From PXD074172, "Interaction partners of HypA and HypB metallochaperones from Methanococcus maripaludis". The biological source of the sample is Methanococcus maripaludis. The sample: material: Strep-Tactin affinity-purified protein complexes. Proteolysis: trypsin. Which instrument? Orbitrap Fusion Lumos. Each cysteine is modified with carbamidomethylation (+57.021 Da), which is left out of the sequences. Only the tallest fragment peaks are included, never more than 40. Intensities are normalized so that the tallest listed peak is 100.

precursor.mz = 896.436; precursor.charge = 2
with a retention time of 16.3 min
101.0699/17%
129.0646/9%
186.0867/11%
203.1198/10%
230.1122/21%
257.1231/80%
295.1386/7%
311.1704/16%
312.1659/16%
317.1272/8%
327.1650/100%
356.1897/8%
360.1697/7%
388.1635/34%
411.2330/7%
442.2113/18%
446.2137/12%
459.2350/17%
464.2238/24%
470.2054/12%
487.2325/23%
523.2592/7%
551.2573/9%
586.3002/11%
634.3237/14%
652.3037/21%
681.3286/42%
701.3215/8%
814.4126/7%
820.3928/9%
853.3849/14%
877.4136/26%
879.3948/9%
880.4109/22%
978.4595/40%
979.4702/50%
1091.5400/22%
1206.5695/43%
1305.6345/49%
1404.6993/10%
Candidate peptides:
- AGQMVVDITGGEGIHPPN (high, 99%)
Elemental formula: C76H122N22O26S
Theoretical neutral mass: 1790.8621 Da
Matched intensity: 70%
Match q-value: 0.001
Cleavage: one end was not made by the enzyme
Peak labels:
101.0699/17% a2
129.0646/9% b2
186.0867/11% internal-GQ
203.1198/10% unassigned
230.1122/21% y2
257.1231/80% b3
295.1386/7% unassigned
311.1704/16% unassigned
312.1659/16% unassigned
317.1272/8% internal-GQM
327.1650/100% y3
356.1897/8% unassigned
360.1697/7% a4
388.1635/34% b4
411.2330/7% unassigned
442.2113/18% unassigned
446.2137/12% y4-H2O
459.2350/17% a5
464.2238/24% y4
470.2054/12% b5-NH3
487.2325/23% b5
523.2592/7% unassigned
551.2573/9% unassigned
586.3002/11% b6
634.3237/14% y6
652.3037/21% unassigned
681.3286/42% unassigned
701.3215/8% b7
814.4126/7% b8
820.3928/9% y8
853.3849/14% unassigned
877.4136/26% y9
879.3948/9% unassigned
880.4109/22% unassigned
978.4595/40% y10
979.4702/50% unassigned
1091.5400/22% y11
1206.5695/43% y12
1305.6345/49% y13
1404.6993/10% y14